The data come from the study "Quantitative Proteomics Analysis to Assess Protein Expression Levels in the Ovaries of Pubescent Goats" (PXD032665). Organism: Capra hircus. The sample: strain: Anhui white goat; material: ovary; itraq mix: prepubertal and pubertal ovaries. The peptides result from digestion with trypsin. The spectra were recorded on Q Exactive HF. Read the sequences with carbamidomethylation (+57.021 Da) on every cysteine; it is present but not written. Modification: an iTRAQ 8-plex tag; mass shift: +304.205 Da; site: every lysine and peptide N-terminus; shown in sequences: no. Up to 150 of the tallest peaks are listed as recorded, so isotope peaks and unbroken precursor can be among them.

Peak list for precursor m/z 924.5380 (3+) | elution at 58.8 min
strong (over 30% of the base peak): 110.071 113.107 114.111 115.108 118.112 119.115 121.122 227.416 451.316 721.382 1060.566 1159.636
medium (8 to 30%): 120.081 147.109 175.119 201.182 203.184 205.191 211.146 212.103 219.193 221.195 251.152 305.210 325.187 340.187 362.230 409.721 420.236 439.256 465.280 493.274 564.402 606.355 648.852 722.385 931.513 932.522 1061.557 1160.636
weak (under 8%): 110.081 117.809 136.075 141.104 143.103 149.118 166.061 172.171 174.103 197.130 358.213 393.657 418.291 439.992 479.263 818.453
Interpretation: GMLDPLEVHLLDFPNIVIK, probability 0.99
Elemental formula: C115[13C]14H211N29[15N]2O33S; Theoretical neutral mass: 2770.5917 Da; Precursor error: +0.2 ppm; Explained intensity: 73%; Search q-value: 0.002; Order taken from the database: L10-V17
Peak assignments: imm. H at 110.07 | reporter ion at 113.11 | reporter ion at 114.11 | reporter ion at 115.11 | reporter ion at 118.11 | reporter ion at 119.12 | reporter ion at 121.12 | int PL at 211.15 | int PN at 212.10 | int HL at 251.15 | cleaved tag at 305.21 | int PNI at 325.19 | int PLE at 340.19 | b1+ at 362.23 | int LDPL at 439.26 | y1+ at 451.32 | a2+ at 465.28 | int LEVH at 479.26 | b2+ at 493.27 | y2+ at 564.40 | b3+ at 606.36 | b9++ at 648.85 | b4+ at 721.38 | b4+ 13C at 722.39 | b5+ at 818.45 | b6+ at 931.51 | b7+ at 1060.57 | b8+ at 1159.64 | b8+ 13C at 1160.64